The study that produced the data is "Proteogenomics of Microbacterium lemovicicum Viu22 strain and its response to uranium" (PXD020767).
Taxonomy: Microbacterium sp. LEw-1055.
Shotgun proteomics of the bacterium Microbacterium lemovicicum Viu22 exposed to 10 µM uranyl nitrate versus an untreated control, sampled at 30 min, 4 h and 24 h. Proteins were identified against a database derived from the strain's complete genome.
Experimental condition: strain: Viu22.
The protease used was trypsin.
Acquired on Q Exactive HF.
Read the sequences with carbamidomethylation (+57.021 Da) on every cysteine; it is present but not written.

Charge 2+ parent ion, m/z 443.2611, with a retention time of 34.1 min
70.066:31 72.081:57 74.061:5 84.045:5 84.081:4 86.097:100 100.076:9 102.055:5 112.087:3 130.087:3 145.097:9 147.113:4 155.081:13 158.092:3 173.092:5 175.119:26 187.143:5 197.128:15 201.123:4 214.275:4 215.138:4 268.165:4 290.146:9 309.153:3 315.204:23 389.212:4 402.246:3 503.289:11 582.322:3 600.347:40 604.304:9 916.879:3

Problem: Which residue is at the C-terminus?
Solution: It is arginine (R).

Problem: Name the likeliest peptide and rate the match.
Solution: {"ATLPTQVR": "99%"}

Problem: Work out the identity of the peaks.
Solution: 70.07 = imm(P) | 72.08 = imm(V) | 74.06 = imm(T) | 84.05 = imm(Q-NH3) | 86.10 = imm(L/I) | 112.09 = imm(R-NH3) | 145.10 = a2 | 155.08 = b2-H2O | 158.09 = y1-NH3 | 173.09 = b2 | 175.12 = y1 | 187.14 = internal TL-CO | 197.13 = internal TL-H2O | 215.14 = internal TL | 268.17 = b3-H2O | 402.25 = y3 | 503.29 = y4 | 600.35 = y5